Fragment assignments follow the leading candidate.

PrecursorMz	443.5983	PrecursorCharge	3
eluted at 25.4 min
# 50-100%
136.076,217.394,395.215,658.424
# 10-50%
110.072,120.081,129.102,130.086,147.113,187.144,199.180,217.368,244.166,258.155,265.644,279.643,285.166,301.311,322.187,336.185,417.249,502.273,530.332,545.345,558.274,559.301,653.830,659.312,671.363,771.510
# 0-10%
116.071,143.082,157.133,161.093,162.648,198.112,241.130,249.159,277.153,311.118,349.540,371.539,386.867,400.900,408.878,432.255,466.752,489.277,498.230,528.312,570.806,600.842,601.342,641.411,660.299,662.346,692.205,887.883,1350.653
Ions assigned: 110.072 (immonium H), 129.102 (y1-H2O), 130.086 (y1-NH3), 136.076 (immonium Y), 147.113 (y1), 198.112 (b3++), 241.130 (b2-NH3), 249.159 (YL-CO internal), 258.155 (b2), 277.153 (YL internal), 279.643 (b4++), 336.185 (b5++), 395.215 (b3), 432.255 (y3), 528.312 (y4-NH3), 545.345 (y4), 558.274 (b4), 658.424 (y5), 671.363 (b5), 771.510 (y6)
Rank 1: TRHYLLLREK - 0.99
Elemental formula: C60H101N19O15
Error: +0.5 ppm
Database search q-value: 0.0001
Order not fixed by the main ion series: T1-R2, R8-E9

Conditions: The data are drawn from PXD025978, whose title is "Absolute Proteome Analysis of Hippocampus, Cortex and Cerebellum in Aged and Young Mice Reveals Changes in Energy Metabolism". Material from Mus musculus was analysed. Sample conditions: strain: C57BL/10J; extract: SDS lysate, MED FASP LysC and trypsin digest. Protease used: trypsin. Data were collected with HCD fragmentation on Q Exactive HF.